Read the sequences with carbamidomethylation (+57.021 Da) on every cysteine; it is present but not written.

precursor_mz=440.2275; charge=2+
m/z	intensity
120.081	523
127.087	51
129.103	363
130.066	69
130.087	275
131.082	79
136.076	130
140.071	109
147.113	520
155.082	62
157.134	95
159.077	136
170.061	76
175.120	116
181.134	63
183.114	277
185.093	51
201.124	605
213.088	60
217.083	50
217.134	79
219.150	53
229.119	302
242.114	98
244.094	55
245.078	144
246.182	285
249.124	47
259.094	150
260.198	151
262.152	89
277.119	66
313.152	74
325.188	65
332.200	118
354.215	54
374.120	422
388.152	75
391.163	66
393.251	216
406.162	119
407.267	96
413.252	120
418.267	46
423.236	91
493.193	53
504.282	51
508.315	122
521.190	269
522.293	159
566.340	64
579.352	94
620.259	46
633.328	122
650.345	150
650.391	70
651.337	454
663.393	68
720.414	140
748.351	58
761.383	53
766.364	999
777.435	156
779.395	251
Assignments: y1 147.113, y2 260.198, y3 407.267, y4 522.293, y5 651.337, b2 229.119, b5 620.259, y1-H2O 129.103, y1-NH3 130.087, y4-H2O 504.282, y5-H2O 633.328, a2 201.124, int(EEN[Deamidated]) 374.120, int(EEN[Deamidated]F) 521.190, imm(F) 120.081
Possible identities: {"VEEN[Deamidated]FLK": "secure"}
Calculated monoisotopic mass: 878.4385 Da
Mass error: +2.2 ppm
Explained intensity: 43%
Bonds covered: 5 of 6
Protein: PAT complex subunit CCDC47 (CCDC47, Q96A33)
Organism: Homo sapiens
Measured neutral mass: 878.440 Da
Order not shown by the fragments: V1-E2

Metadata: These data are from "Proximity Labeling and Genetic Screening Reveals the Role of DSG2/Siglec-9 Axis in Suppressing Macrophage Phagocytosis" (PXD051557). The specimen is from Homo sapiens. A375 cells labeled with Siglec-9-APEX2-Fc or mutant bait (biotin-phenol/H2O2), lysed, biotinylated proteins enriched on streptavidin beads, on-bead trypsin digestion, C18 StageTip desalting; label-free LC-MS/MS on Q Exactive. Enzymatic digestion was performed using trypsin. The mass spectrometer used was Q Exactive, with HCD as the fragmentation method.